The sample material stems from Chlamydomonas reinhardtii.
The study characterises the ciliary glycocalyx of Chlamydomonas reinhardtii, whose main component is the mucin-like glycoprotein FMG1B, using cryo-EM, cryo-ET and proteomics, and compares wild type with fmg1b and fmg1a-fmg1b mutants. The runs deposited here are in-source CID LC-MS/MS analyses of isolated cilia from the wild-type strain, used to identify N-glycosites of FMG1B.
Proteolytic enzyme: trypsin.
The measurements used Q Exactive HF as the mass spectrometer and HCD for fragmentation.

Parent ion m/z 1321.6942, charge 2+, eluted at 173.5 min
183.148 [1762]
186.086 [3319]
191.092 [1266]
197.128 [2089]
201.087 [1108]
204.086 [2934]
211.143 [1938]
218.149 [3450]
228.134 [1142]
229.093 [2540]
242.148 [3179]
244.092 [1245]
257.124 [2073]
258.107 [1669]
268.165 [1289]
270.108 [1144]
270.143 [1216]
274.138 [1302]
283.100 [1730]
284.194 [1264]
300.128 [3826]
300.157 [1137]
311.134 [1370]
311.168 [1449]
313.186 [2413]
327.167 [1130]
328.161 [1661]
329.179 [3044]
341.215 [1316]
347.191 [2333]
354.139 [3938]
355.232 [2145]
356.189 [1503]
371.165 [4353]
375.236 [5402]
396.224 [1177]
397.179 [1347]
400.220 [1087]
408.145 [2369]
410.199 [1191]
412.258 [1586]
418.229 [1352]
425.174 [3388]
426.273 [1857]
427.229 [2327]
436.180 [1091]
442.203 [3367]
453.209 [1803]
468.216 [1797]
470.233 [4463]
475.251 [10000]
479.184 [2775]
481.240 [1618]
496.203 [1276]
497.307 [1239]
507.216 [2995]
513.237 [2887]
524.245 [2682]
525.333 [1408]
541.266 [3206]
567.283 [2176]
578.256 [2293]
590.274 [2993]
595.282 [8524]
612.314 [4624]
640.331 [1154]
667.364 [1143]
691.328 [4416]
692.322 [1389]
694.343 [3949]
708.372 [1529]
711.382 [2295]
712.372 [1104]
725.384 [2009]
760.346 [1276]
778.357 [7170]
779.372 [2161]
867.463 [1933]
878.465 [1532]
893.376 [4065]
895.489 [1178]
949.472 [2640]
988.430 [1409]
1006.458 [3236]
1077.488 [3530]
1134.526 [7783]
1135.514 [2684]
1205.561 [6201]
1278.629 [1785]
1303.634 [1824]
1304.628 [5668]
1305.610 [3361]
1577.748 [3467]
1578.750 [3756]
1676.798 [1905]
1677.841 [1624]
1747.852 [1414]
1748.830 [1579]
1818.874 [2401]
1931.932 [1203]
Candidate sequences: {"VANNAAAVLAAVSSVVAGALDSTDGAEAK": "99%"}
Mods: none | Theoretical neutral mass: 2641.3559 Da | Error: +6.8 ppm | Source protein: AAA+ ATPase domain-containing protein (CHLRE_16g685450v5, A0A2K3CUR8) | Protein's organism: Chlamydomonas reinhardtii | Order taken from the database: V1-A5, S13-V15, A28-K29
Peak assignments: internal-AN = 186.086, internal-AE = 201.087, y(2) = 218.149, internal-VAG = 228.134, internal-NN = 229.093, internal-AAV = 242.148, internal-DGA = 244.092, internal-NAA = 257.124, internal-GAE = 258.107, internal-VSS = 274.138, internal-AVL = 284.194, internal-ANN = 300.128, internal-AAAV = 313.186, internal-NAAA = 328.161, y(3)-H2O = 329.179, y(3) = 347.191, internal-AAVL = 355.232, internal-ANNA = 371.165, y(4)-H2O = 400.220, y(4) = 418.229, b(5)-NH3 = 453.209, b(5) = 470.233, y(5) = 475.251, b(6)-NH3 = 524.245, b(6) = 541.266, y(6) = 590.274, b(7)-NH3 = 595.282, b(7) = 612.314, y(7) = 691.328, b(8)-NH3 = 694.343, b(8) = 711.382, y(8)-H2O = 760.346, y(8) = 778.357, b(10)-NH3 = 878.465, y(9) = 893.376, b(10) = 895.489, y(10) = 1006.458, y(11) = 1077.488, y(12) = 1134.526, y(13) = 1205.561, y(14) = 1304.628, y(17) = 1577.748, y(17) isotope = 1578.750, y(18) = 1676.798, y(19) = 1747.852, y(20) = 1818.874